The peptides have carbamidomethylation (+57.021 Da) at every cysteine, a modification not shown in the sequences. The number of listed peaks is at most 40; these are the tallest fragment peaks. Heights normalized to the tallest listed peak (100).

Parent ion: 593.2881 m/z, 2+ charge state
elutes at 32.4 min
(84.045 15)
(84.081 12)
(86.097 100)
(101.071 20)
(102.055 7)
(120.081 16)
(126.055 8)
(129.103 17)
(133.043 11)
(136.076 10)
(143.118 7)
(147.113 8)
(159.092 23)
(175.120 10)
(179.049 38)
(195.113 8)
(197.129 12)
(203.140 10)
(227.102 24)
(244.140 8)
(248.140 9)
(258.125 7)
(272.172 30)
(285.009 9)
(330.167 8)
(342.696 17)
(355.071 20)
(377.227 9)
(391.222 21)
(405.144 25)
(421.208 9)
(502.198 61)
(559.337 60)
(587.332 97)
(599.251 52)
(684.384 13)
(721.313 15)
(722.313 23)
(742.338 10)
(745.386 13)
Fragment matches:
179.049	y1 +C
405.144	y3 +PE
502.198	y4 +P
599.251	y5 +P
244.140	b2 +SR
587.332	b5 +FPV
684.384	b6 +P
342.696	b6^2
391.222	b7^2 +P
559.337	a5
421.208	internal PPPE
84.045	imm E-H2O
102.055	imm E
120.081	imm F
133.043	imm C(cam)
Sequences that fit:
  SRFPVPPPEC: confident, 99%
Mods: only the fixed ones
Calculated mass: 1184.5648 Da
Precursor mass error: -2.7 ppm
Explained intensity: 52%
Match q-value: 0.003
Peptide ends: one end was not made by the enzyme
Residues whose order the peaks leave open: S1-R2, F3-V5, P8-E9

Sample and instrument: The study sought Arabidopsis apoplastic proteases that cleave bacterial flagellin at the C-terminus of the flg22 epitope. Proteins secreted into submerged culture medium were separated by native two-dimensional electrophoresis, active gel pieces were found with a fluorescence-quenching substrate and identified by in-gel digestion proteomics. Flagellin digests made with medium from wild-type and subtilase mutant plants were compared, and the leaf apoplast proteome was compared with the submerged culture medium proteome. Apoplastic fluid or o-chlorophenol-extracted culture medium proteins (or gel pieces) reduced with TCEP, alkylated, Lys-C/trypsin digested, C18 desalted; flagellin digests extracted without trypsin. Nano-LC C18, Q Exactive DDA, HCD top10. Recorded for this sample: organism: Arabidopsis thaliana; strain: Columbia; material: submerged culture medium; genotype: wild type; medium: B5 liquid medium with 1% sucrose; extract: Lys-C/trypsin digest. The digesting enzyme was trypsin. MS/MS on Q Exactive, fragmentation by HCD.